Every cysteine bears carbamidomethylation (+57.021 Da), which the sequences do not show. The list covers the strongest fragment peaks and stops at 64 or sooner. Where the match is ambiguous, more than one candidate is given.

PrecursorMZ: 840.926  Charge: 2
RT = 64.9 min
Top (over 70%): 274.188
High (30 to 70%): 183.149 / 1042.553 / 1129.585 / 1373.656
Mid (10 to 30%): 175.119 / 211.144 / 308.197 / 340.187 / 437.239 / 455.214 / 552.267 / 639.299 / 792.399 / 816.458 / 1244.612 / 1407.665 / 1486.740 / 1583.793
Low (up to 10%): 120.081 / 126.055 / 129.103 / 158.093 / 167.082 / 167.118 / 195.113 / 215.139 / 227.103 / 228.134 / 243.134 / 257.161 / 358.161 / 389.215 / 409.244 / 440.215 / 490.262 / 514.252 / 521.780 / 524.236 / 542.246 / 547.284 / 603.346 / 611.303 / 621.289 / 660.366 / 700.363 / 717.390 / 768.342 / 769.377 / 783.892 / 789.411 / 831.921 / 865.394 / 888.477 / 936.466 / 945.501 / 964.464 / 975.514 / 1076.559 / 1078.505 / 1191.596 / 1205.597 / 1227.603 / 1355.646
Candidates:
- PPIEDSPEVNITDVR | confident
Calculated monoisotopic mass: 1679.8366 Da; Backbone bonds with an ion: 14 of 14; Taxon: Homo sapiens; Neutral mass: 1679.837 Da; Order not shown by the fragments: none
Matched peaks: y_1 = 175.119; y_2 = 274.188; y_3 = 389.215; y_4 = 490.262; y_5 = 603.346; y_6 = 717.390; y_7 = 816.458; y_8 = 945.501; y_9 = 1042.553; y_9 2+ = 521.780; y_10 = 1129.585; y_11 = 1244.612; y_12 = 1373.656; y_13 = 1486.740; y_14 = 1583.793; y_14 2+ = 792.399; b_2 = 195.113; b_3 = 308.197; b_4 = 437.239; b_5 = 552.267; b_6 = 639.299; b_8 = 865.394; b_9 = 964.464; b_10 = 1078.505; b_11 = 1191.596; b_13 = 1407.665; y_1-NH3 = 158.093; y_2-NH3 = 257.161; y_6-NH3 = 700.363; y_12-H2O = 1355.646; y_14-NH3 2+ = 783.892; b_6-H2O = 621.289; a_2 = 167.118; a_4 = 409.244; a_6 = 611.303; a_9 = 936.466; precursor-H2O 2+ = 831.921; int. PI-CO = 183.149; int. PI = 211.144; int. IT = 215.139; int. PE = 227.103; int. NI = 228.134; int. IE = 243.134; int. PIE = 340.187; int. IED = 358.161; int. PEVN = 440.215; int. PIED = 455.214; int. PIEDS = 542.246

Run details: Species sampled: Homo sapiens. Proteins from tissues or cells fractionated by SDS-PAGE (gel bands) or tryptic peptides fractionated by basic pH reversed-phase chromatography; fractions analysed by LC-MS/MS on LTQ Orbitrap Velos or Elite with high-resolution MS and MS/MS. Recorded for this sample: clinical group: histologically normal; time: adult; material: testis; extract: basic reversed-phase peptide fractionation; method: basic reversed-phase fractionation, LTQ Orbitrap Elite; fraction: 21. Precursors were fragmented using HCD.